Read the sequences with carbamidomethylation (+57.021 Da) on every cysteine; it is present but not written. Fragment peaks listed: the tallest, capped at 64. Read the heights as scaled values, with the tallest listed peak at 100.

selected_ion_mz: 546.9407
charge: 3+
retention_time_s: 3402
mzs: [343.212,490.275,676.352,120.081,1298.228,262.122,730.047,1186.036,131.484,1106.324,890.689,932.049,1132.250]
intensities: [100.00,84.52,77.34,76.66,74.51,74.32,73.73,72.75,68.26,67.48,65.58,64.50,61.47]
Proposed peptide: FNPITSGVM(+15.99)WFPAR
Assignment confidence: good
Chemical formula: C77H111N19O19S
Share of listed intensity explained: 43%
Backbone bonds with an ion: 4 of 13
Protein match: DnaJ homolog subfamily C member 10 (dnj-27, Q9XWE1)
Location: 291-304
Protein's organism: Caenorhabditis elegans
Order not fixed by the main ion series: F1-N2, P3-M9, P12-R14
Fragment annotation:
120.081: imm. F
262.122: b2
343.212: y3
490.275: y4
676.352: y5

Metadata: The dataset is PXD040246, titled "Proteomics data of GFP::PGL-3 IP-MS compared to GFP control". The sample was obtained from Caenorhabditis elegans. Sample details: material: embryos; treatment: heat stress (26 °C); extract: GFP-Trap immunoprecipitation. Digested with trypsin. Acquisition: HCD on Orbitrap Exploris 480.